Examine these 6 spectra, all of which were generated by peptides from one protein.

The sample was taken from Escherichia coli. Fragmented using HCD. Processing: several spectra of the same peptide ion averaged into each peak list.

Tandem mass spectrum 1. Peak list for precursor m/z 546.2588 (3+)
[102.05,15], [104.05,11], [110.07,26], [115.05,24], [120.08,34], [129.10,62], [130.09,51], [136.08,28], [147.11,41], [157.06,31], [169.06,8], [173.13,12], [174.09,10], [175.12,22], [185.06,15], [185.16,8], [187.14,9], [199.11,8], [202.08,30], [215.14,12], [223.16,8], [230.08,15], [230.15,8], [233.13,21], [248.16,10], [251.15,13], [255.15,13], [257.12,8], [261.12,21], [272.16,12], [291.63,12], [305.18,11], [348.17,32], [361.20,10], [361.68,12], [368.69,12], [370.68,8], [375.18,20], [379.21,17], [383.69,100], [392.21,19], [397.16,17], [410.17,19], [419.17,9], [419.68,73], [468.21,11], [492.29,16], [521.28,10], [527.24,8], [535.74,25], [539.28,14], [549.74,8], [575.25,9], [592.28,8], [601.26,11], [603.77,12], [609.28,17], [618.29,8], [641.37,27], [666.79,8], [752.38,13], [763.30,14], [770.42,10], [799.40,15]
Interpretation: SNTGLVIDPYFSGTK, carrying a potassium ion in place of a proton (+37.956 Da) at an undetermined site - confident
Interpreted peaks:
147.11  y1
248.16  y2
305.18  y3
392.21  y4
539.28  y5
799.40  y7
202.08  b2
129.10  y1-H2O
130.09  y1-NH3
230.15  y2-H2O
185.06  b2-NH3
174.09  a2
272.16  internal TGL
120.08  immonium F
136.08  immonium Y

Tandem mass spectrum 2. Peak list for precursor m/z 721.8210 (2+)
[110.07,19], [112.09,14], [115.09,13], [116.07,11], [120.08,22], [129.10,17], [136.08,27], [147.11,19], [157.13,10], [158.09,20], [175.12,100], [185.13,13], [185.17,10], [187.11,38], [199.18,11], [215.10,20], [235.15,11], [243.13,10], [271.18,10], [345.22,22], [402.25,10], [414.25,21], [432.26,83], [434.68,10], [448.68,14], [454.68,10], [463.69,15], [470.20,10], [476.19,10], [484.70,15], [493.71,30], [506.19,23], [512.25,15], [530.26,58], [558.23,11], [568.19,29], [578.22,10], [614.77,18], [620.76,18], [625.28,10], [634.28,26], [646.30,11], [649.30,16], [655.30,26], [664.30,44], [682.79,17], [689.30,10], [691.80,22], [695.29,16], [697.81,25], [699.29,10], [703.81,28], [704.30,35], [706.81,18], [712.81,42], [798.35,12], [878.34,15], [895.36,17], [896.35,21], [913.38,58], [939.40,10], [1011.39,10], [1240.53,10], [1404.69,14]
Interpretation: DVLEAMQADSGIR plus a potassium ion in place of a proton (+37.956 Da), site not determined - confident
Interpreted peaks:
175.12  y1
345.22  y3
432.26  y4
558.23  y10(2+)
614.77  y11(2+)
664.30  y12(2+)
215.10  b2
896.35  b8
1011.39  b9
158.09  y1-NH3
271.18  y2-NH3
414.25  y4-H2O
530.26  y5-NH3
655.30  y12-H2O(2+)
878.34  b8-H2O
187.11  a2
712.81  precursor-H2O(2+)
112.09  immonium R-NH3

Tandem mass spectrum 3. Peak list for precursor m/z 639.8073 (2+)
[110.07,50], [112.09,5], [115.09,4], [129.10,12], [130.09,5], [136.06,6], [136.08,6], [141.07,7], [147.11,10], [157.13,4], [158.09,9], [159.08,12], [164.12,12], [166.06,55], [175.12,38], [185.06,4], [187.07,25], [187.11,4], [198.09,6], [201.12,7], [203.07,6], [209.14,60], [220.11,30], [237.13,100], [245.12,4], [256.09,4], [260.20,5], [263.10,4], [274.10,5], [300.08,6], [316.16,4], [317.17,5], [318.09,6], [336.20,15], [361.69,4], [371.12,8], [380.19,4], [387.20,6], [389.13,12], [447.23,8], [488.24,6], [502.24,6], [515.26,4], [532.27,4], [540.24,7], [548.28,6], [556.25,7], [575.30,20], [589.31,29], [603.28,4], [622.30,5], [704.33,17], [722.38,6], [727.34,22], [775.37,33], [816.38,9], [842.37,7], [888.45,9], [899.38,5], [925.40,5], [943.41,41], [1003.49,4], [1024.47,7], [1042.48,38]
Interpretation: VHVTDY[Oxidation]TNASR - confident
Interpreted peaks:
175.12  y1
447.23  y4
548.28  y5
727.34  y6
842.37  y7
943.41  y8
1042.48  y9
237.13  b2
336.20  b3
158.09  y1-NH3
245.12  y2-NH3
316.16  y3-NH3
925.40  y8-H2O
1024.47  y9-H2O
209.14  a2
141.07  internal AS-H2O
159.08  internal AS
201.12  internal VT
110.07  immonium H
112.09  immonium R-NH3
136.08  immonium Y

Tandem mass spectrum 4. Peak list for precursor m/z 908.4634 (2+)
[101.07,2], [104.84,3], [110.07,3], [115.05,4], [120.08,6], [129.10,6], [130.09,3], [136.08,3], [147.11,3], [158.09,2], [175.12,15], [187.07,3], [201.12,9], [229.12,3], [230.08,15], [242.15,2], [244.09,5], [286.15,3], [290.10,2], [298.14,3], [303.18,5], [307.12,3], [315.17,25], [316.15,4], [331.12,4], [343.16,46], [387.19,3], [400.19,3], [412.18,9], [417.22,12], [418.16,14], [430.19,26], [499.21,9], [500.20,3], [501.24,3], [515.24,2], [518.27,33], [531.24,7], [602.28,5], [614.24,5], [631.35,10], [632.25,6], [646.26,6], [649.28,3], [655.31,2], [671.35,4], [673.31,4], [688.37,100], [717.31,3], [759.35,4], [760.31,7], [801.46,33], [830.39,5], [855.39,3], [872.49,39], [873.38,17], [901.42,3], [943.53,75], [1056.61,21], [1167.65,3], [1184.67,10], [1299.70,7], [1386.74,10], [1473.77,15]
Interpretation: [Carbamyl]-ADISSDQIAAIGITNQR - confident
Interpreted peaks:
175.12  y1
303.18  y2
417.22  y3
518.27  y4
631.35  y5
688.37  y6
801.46  y7
872.49  y8
943.53  y9
1056.61  y10
1184.67  y11
1299.70  y12
1386.74  y13
1473.77  y14
115.05  b1
230.08  b2
343.16  b3
430.19  b4
632.25  b6
760.31  b7
158.09  y1-NH3
286.15  y2-NH3
400.19  y3-NH3
501.24  y4-NH3
671.35  y6-NH3
1167.65  y11-NH3
412.18  b4-H2O
499.21  b5-H2O
614.24  b6-H2O
855.39  b8-H2O
315.17  a3
201.12  internal IS
229.12  internal DI
242.15  internal QI
244.09  internal DQ
290.10  internal SSD
298.14  internal DIS-H2O
316.15  internal DIS
331.12  internal SDQ
418.16  internal SSDQ
101.07  immonium Q

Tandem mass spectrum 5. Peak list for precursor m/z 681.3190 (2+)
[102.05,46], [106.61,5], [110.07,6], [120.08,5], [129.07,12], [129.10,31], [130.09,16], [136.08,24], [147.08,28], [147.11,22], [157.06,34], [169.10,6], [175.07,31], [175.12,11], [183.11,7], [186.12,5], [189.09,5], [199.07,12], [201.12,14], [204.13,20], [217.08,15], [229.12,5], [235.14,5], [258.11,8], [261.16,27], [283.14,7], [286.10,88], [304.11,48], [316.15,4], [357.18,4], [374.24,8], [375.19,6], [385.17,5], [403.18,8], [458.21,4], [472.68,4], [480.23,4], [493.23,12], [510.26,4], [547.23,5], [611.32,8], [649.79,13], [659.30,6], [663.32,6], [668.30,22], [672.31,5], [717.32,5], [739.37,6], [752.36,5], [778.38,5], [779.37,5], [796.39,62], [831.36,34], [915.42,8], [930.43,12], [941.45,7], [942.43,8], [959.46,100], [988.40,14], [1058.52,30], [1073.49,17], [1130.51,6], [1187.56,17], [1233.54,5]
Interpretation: SSEVYGQTNIGGK, carrying a sodium ion in place of a proton (+21.982 Da) at an undetermined site - confident
Interpreted peaks:
169.10  y1
283.14  y3
510.26  y5
611.32  y6
739.37  y7
796.39  y8
959.46  y9
480.23  y9(2+)
1058.52  y10
175.07  b2
304.11  b3
403.18  b4
778.38  y8-H2O
779.37  y8-NH3
941.45  y9-H2O
942.43  y9-NH3
157.06  b2-H2O
286.10  b3-H2O
385.17  b4-H2O
147.08  a2
375.19  a4
672.31  precursor-H2O(2+)
189.09  internal SE-CO
199.07  internal SE-H2O
201.12  internal EV-CO
217.08  internal SE
229.12  internal EV
316.15  internal SEV
102.05  immonium E
136.08  immonium Y

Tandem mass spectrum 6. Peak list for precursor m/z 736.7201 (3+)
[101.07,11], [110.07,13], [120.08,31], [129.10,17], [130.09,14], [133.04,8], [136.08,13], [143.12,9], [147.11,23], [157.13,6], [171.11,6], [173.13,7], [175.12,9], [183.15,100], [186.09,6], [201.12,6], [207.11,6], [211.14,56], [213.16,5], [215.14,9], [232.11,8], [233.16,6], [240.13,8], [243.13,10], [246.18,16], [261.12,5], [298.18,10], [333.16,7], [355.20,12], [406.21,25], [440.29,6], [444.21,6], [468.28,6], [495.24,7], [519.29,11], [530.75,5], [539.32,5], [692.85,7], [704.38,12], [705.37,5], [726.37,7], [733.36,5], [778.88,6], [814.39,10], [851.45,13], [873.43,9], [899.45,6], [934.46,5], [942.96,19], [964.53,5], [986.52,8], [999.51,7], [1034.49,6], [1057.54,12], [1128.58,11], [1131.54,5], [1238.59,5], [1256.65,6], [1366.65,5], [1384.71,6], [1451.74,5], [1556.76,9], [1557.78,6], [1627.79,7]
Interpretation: IPISGIAGDQQAALFGQLC[Carbamidomethyl]VK, carrying a sodium ion in place of a proton (+21.982 Da) at an undetermined site - confident
Interpreted peaks:
726.37  y6
873.43  y7
986.52  y8
1057.54  y9
1128.58  y10
1256.65  y11
1384.71  y12
692.85  y12(2+)
1556.76  y14
778.88  y14(2+)
1627.79  y15
814.39  y15(2+)
899.45  y17(2+)
942.96  y18(2+)
999.51  y19(2+)
211.14  b2
468.28  b5
183.15  a2
440.29  a5
143.12  internal GI-CO
171.11  internal GI
173.13  internal IS-CO
186.09  internal GQ
201.12  internal IS
298.18  internal PIS
333.16  internal FGQ
355.20  internal PISG
539.32  internal PISGIA
101.07  immonium Q
120.08  immonium F
133.04  immonium C(cam)
1557.78  y14 isotope

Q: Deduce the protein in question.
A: Glycerol kinase (glpK, P0A6F3).

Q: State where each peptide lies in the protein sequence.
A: ADISSDQIAAIGITNQR (68-84), SNTGLVIDPYFSGTK (127-141), VHVTDYTNASR (179-189), SSEVYGQTNIGGK (221-233), IPISGIAGDQQAALFGQLCVK (238-258), DVLEAMQADSGIR (391-403).

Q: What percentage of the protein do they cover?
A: 18% of the protein: 90 of 502 residues.